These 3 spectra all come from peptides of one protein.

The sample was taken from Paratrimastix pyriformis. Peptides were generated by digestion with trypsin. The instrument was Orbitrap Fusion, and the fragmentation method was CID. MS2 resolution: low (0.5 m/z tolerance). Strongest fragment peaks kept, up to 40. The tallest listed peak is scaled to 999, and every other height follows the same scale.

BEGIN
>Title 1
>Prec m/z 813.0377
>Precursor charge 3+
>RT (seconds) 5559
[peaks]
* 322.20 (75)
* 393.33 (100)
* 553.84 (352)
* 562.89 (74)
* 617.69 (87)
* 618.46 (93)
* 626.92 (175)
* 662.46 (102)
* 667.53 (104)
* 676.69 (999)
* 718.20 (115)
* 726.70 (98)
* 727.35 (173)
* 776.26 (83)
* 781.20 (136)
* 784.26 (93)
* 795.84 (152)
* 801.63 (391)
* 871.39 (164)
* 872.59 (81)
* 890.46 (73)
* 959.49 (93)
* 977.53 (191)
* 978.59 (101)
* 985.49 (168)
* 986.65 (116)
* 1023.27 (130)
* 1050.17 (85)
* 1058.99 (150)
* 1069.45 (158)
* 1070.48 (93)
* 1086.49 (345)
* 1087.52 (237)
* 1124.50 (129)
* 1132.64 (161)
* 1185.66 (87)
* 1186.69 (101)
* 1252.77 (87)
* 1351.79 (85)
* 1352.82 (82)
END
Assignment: [TMT6plex]-MATENGGSFQVTNSM[Oxidation]DEAFR
ID confidence: 99%
Peaks accounted for: {"676.69": "b11^2", "1086.49": "y9", "1087.52": "y9+i", "977.53": "b8", "626.92": "b10^2", "727.35": "b12^2", "985.49": "y8", "871.39": "y7", "1069.45": "y9-17", "1023.27": "b17^2", "1124.50": "b9", "986.65": "y8+i", "718.20": "b12-18^2", "667.53": "b11-18^2", "662.46": "b4", "978.59": "b8+i", "393.33": "y3", "784.26": "y6 or b13^2", "1070.48": "y9-17+i", "959.49": "b8-18", "1185.66": "y10", "1252.77": "b10", "1351.79": "b11", "1352.82": "b11+i", "872.59": "y7+i", "322.20": "y2", "562.89": "b9^2", "890.46": "b7"}

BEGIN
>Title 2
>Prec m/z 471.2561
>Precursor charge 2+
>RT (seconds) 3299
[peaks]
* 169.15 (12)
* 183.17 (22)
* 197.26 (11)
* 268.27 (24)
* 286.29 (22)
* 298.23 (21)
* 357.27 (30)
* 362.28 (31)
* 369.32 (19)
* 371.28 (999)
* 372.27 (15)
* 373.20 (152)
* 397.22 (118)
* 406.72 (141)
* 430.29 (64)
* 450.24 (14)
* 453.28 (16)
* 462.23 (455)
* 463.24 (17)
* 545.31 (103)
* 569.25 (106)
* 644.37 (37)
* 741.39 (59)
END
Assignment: [Acetyl]-SAPVATPTR
ID confidence: 99%
Peaks accounted for: {"371.28": "y7^2", "462.23": "prec-18^2", "373.20": "y3", "406.72": "y8^2", "397.22": "b4", "569.25": "b6", "545.31": "y5", "741.39": "y7", "644.37": "y6", "362.28": "y7-18^2", "183.17": "b2-18", "298.23": "b3", "450.24": "b5-18"}

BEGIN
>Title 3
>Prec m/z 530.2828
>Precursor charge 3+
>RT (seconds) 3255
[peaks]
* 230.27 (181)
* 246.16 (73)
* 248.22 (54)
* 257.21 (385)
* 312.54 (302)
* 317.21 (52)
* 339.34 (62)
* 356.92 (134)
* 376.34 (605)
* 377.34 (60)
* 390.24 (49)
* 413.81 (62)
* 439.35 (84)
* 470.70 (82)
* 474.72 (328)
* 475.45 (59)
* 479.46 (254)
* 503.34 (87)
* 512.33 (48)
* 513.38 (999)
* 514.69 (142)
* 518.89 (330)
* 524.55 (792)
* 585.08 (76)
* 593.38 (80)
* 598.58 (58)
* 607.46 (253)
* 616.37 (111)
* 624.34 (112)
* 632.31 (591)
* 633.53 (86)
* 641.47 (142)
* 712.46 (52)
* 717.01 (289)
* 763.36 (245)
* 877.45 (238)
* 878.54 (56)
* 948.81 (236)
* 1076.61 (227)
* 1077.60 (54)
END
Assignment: [TMT6plex]-C[Carbamidomethyl]LEMNAQHK[TMT6plex]
ID confidence: 99%
Peaks accounted for: {"513.38": "y2", "524.55": "prec-18^3", "376.34": "y1", "632.31": "b3", "257.21": "y2^2", "474.72": "b6^2", "479.46": "y6^2", "607.46": "b8^2", "763.36": "b4", "877.45": "b5", "1076.61": "b7", "641.47": "y3", "356.92": "y4^2", "624.34": "y3-17", "503.34": "b2", "439.35": "b5^2", "413.81": "y5^2", "377.34": "y1+i", "598.58": "b8-18^2", "878.54": "b5+i", "1077.60": "b7+i", "712.46": "y4", "390.24": "b1"}

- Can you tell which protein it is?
  ornithine carbamoyltransferase (PAPYR_676, M4QW99).

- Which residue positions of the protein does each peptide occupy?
  SAPVATPTR (2-10), MATENGGSFQVTNSMDEAFR (258-277), CLEMNAQHK (314-322).

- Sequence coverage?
  38/412 residues (9%).